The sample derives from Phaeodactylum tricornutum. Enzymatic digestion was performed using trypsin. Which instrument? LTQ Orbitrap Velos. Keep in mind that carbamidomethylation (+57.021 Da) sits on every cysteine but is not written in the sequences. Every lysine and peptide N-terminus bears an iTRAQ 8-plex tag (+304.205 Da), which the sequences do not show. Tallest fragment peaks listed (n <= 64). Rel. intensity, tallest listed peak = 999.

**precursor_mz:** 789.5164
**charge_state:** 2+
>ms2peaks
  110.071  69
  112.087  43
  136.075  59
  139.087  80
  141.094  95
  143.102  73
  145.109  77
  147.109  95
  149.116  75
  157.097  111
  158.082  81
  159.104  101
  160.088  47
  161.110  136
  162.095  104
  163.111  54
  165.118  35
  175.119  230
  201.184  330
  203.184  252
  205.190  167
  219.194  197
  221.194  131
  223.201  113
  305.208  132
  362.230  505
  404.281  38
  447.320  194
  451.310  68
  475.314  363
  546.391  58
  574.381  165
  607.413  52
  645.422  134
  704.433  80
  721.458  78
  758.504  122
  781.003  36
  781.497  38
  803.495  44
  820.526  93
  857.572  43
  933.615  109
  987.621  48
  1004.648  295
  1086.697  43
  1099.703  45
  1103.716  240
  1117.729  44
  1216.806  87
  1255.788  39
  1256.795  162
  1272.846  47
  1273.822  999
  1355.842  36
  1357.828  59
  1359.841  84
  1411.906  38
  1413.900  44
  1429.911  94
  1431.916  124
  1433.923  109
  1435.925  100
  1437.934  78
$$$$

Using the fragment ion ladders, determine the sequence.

The precursor sits at m/z 789.5164 with charge 2+, so the neutral mass is 1577.018 Da.

y fragments, read from the C-terminus, starting with one water and one proton (19.018):
y1 175.119: +156.101 = R
y2 607.413: +432.294 = K(+304.21)
y3 721.458: +114.045 = N
y4 820.526: +99.068 = V
y5 933.615: +113.089 = L/I
y6 1004.648: +71.033 = A
y7 1103.716: +99.068 = V
y8 1216.806: +113.090 = L/I
The gap from the last y ion to the whole peptide (MH+) is 361.22, which corresponds to G with the terminal +304.21

b series, read from the N-terminus, starting from a proton (1.007):
b1 362.230: +361.223 = G with the terminal +304.21
b2 475.314: +113.084 = L/I
b3 574.381: +99.067 = V
b4 645.422: +71.041 = A
b5 758.504: +113.082 = L/I
b6 857.572: +99.068 = V
Remaining mass between the last b ion and MH+ - H2O: 702.44 = a gap (residues unknown)

The match is the peptide GLVALVNKR. Its calculated mass is 1577.024 Da. The steps do not tell L from I, so the letters chosen there are not shown by the ladders.

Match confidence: 0.99
Peak annotations: 112.087: imm. R-NH3; 175.119: y1; 362.230: b1; 447.320: a2; 475.314: b2; 546.391: a3; 574.381: b3; 607.413: y2; 645.422: b4; 704.433: y3-NH3; 721.458: y3; 758.504: b5; 781.003: precursor-NH3 2+; 803.495: y4-NH3; 820.526: y4; 857.572: b6; 933.615: y5; 987.621: y6-NH3; 1004.648: y6; 1086.697: y7-NH3; 1103.716: y7; 1216.806: y8